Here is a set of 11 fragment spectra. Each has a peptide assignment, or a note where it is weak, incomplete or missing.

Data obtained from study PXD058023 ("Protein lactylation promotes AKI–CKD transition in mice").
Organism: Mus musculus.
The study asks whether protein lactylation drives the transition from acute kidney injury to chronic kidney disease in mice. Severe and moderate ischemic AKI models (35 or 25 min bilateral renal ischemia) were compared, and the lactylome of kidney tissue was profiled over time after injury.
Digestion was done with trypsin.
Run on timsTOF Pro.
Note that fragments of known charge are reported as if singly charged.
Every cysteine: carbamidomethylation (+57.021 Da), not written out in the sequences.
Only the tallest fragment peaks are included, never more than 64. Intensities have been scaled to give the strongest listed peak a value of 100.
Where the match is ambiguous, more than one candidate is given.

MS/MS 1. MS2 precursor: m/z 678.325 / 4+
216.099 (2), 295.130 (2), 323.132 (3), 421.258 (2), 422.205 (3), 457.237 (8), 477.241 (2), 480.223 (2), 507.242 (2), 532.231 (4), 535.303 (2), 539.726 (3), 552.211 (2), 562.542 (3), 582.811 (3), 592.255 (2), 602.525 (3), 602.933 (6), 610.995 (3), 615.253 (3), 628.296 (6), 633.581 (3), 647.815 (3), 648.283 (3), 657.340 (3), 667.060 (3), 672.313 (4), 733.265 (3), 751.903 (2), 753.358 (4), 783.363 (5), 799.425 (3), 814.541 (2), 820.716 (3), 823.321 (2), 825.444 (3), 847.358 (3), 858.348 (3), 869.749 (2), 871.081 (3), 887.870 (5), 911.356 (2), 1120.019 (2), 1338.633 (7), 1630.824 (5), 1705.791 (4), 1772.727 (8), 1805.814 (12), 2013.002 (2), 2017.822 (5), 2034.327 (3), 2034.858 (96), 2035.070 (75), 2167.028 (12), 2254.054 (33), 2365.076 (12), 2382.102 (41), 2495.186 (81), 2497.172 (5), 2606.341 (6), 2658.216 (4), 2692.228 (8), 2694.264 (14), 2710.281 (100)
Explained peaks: 2710.281 precursor+, 2495.186 y(22)+, 2382.102 y(21)+, 2254.054 y(20)+, 2365.076 y(21)-NH3+, 1805.814 y(16)+, 2167.028 y(19)+, 457.237 b(4)+, 477.241 y(8)++, 216.099 b(2)+, 535.303 y(4)+
Proposed sequence: SQLQSFTIHEDAVEGDHSGHSSK(+86.04)K
ID confidence: 25%
Other possibilities: SQLQSFTIHEDAVEGDHSGHSSKK(+86.04), 10%; another sequence or form, 65%

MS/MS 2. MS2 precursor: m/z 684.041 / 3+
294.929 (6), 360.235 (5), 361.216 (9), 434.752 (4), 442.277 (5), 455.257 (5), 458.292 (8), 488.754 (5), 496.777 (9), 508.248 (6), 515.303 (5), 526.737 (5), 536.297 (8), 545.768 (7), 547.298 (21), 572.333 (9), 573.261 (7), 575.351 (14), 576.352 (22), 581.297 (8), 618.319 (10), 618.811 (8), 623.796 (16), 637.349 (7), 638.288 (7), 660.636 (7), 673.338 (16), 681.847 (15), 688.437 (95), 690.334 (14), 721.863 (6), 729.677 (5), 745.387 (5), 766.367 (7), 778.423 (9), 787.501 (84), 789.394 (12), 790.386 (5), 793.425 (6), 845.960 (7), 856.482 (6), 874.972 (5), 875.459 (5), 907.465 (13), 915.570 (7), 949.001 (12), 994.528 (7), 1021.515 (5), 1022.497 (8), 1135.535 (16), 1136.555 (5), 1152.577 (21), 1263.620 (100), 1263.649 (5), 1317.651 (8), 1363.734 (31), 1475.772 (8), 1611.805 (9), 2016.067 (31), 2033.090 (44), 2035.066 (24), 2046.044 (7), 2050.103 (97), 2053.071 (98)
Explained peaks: 1263.620 b(10)+, 2050.103 precursor+, 688.437 y(5)+, 787.501 y(6)+, 673.338 b(11)-NH3++, 1135.535 b(9)+, 623.796 b(10)-NH3++, 681.847 b(11)++, 575.351 y(4)+, 907.465 b(7)+, 361.216 y(3)+, 778.423 b(6)+, 572.333 y(9)++, 536.297 b(4)+, 1475.772 b(12)+, 458.292 y(7)++, 915.570 y(7)+, 1021.515 b(8)+, 515.303 y(8)++
Proposed sequence: VIHWELENNQVLK(+86.04)SVR
ID confidence: 90%

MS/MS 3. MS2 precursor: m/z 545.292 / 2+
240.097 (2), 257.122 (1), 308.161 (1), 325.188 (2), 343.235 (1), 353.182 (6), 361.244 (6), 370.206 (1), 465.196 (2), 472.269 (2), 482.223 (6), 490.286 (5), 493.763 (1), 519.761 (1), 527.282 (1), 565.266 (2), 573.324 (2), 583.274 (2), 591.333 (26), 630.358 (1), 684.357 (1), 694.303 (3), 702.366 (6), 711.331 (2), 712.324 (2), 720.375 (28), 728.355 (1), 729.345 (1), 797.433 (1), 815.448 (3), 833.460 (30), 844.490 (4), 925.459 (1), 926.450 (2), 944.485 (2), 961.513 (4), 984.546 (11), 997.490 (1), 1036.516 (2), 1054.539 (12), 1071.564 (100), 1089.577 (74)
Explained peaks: 1089.577 precursor+, 833.460 y(6)+, 720.375 y(5)+, 591.333 y(4)+, 702.366 y(5)-H2O+, 361.244 y(2)+, 353.182 b(3)-NH3+, 482.223 b(4)-NH3+, 490.286 y(3)+, 961.513 y(7)+, 815.448 y(6)-H2O+, 583.274 b(5)-NH3+, 573.324 y(4)-H2O+, 926.450 b(7)-NH3+, 711.331 b(6)-H2O+, 240.097 b(2)-NH3+, 944.485 y(7)-NH3+, 729.345 b(6)+, 257.122 b(2)+, 925.459 b(7)-H2O+, 343.235 y(2)-H2O+, 370.206 b(3)+
Proposed sequence: QQLETEK(+86.04)K
ID confidence: 90%

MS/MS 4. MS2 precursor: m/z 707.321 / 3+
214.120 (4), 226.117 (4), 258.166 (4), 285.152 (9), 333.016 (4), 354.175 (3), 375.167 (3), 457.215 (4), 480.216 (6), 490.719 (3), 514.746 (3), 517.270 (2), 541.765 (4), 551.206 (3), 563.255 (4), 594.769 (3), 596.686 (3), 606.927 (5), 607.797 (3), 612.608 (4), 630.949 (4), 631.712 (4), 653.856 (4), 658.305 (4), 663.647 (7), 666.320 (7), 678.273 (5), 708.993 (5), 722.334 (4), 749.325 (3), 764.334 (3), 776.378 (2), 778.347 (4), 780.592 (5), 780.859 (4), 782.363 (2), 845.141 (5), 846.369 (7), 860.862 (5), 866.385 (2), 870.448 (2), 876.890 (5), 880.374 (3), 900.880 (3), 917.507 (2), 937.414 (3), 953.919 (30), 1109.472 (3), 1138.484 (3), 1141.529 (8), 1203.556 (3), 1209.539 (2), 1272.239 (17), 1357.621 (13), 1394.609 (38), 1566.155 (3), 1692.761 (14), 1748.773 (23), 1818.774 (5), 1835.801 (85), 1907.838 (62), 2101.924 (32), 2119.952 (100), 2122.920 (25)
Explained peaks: 2119.952 precursor+, 1835.801 y(15)+, 953.919 y(16)++, 1748.773 y(14)+, 285.152 b(4)+, 1141.529 b(11)+, 846.369 y(13)++, 1818.774 y(15)-NH3+, 214.120 b(3)+, 457.215 b(9)++, 722.334 b(14)++, 900.880 b(17)-NH3++, 354.175 b(5)-H2O+, 764.334 y(6)+, 866.385 y(14)-NH3++, 517.270 y(4)+
Proposed sequence: GGVASGM(+15.99)K(+72.02)HVETNSCDVQR
ID confidence: 75%
Other possibilities: GGVASGMK(+72.02)H(+15.99)VETNSCDVQR, 10%; another sequence or form, 15%

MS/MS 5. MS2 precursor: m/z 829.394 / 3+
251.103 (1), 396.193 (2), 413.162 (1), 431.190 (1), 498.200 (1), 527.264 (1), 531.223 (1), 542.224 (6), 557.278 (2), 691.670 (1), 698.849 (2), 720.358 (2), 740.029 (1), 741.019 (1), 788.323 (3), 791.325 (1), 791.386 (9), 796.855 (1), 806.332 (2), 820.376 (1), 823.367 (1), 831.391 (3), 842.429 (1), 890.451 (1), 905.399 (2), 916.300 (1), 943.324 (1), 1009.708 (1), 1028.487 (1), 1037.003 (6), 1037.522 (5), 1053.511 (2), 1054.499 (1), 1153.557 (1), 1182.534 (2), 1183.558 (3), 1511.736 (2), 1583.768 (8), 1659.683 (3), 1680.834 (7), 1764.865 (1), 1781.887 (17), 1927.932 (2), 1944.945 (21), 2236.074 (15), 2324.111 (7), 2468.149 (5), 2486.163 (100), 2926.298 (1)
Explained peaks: 2486.163 precursor+, 1944.945 y(16)+, 1781.887 y(15)+, 2236.074 y(18)+, 791.386 y(7)+, 1680.834 y(14)+, 542.224 b(4)+, 1037.003 y(17)++, 788.323 b(6)-H2O+, 557.278 y(5)+, 1182.534 y(10)+, 698.849 y(11)++, 905.399 b(7)+, 1927.932 y(16)-NH3+, 806.332 b(6)+, 396.193 y(7)++, 1053.511 y(9)+, 251.103 b(2)+, 1153.557 y(19)-NH3++, 1028.487 y(17)-NH3++, 890.451 y(8)+, 1764.865 y(15)-NH3+, 527.264 y(9)++, 691.670 y(17)+++
Proposed sequence: YSYQYTVANK(+86.04)EYVAYSHTGR
ID confidence: 90%

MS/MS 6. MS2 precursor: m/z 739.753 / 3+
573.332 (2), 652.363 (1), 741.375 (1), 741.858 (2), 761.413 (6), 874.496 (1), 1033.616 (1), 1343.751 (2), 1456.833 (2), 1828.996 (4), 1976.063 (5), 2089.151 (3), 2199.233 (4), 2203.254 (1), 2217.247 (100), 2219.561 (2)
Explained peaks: 2217.247 precursor+, 761.413 y(8)+, 1976.063 y(18)+, 1828.996 y(17)+, 2089.151 y(19)+, 1456.833 b(12)+, 573.332 b(5)+, 1343.751 b(11)+, 874.496 y(9)+, 652.363 y(12)++
Proposed sequence: KLFPSLLDTK(+86.04)NLSTGSGKPK
ID confidence: 40%
Other possibilities: another sequence or form, 60%

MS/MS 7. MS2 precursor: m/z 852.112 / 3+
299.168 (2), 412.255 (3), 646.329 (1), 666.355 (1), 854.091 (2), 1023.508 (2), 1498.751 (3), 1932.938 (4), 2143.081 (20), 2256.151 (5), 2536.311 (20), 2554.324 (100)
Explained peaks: 2554.324 precursor+, 2143.081 y(18)+, 2256.151 y(19)+, 1932.938 y(16)+, 412.255 b(4)+, 1498.751 y(12)+, 1023.508 y(17)++, 299.168 b(3)+
Proposed sequence: QGLLPLTFADPSDYNK(+86.04)IHPVDK
ID confidence: 35%
Other possibilities: another sequence or form, 65%

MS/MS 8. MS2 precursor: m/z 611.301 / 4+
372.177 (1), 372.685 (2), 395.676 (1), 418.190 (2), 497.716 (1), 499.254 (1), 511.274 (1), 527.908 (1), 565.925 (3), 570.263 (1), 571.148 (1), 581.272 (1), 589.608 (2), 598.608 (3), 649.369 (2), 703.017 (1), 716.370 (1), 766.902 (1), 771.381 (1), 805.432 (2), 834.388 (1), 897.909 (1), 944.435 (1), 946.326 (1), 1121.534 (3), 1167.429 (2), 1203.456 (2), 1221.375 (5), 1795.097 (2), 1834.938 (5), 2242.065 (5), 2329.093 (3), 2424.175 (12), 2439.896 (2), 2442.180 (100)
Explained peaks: no assignments
Proposed sequence: unassigned

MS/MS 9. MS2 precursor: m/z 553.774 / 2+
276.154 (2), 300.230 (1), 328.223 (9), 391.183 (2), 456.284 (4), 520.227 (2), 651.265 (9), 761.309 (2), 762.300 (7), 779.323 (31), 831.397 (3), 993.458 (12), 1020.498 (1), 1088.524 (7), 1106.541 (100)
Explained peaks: 1106.541 precursor+, 779.323 y(6)+, 993.458 y(7)+, 328.223 b(2)+, 651.265 y(5)+, 762.300 y(6)-NH3+, 456.284 b(3)+, 831.397 b(6)+, 520.227 y(4)+, 761.309 y(6)-H2O+, 391.183 y(3)+, 276.154 y(2)+, 300.230 a(2)+
Proposed sequence: LK(+86.04)QMEDEK
ID confidence: 90%

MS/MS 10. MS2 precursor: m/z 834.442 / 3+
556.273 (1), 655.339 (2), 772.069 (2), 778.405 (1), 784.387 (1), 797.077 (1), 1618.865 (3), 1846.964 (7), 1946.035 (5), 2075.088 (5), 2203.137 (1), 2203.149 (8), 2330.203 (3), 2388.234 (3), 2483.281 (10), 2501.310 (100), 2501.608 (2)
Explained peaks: 2501.310 precursor+, 1846.964 y(16)+, 2075.088 y(18)+, 1946.035 y(17)+, 1618.865 y(14)+, 2388.234 y(21)+, 655.339 b(6)+, 556.273 b(5)+, 784.387 b(7)+, 2203.137 y(19)+
Proposed sequence: IGQQEVEVK(+86.04)AAVFNHFISDGVK
ID confidence: 35%
Other possibilities: another sequence or form, 65%

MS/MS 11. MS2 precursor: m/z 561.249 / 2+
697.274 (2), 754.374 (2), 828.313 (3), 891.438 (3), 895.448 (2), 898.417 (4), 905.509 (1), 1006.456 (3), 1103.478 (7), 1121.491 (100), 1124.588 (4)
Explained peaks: 1121.491 precursor+, 891.438 y(6)+, 828.313 b(6)+, 1006.456 y(7)+, 697.274 b(5)+, 754.374 y(5)+
Proposed sequence: DDHDK(+86.04)MFK
ID confidence: 40%
Other possibilities: another sequence or form, 60%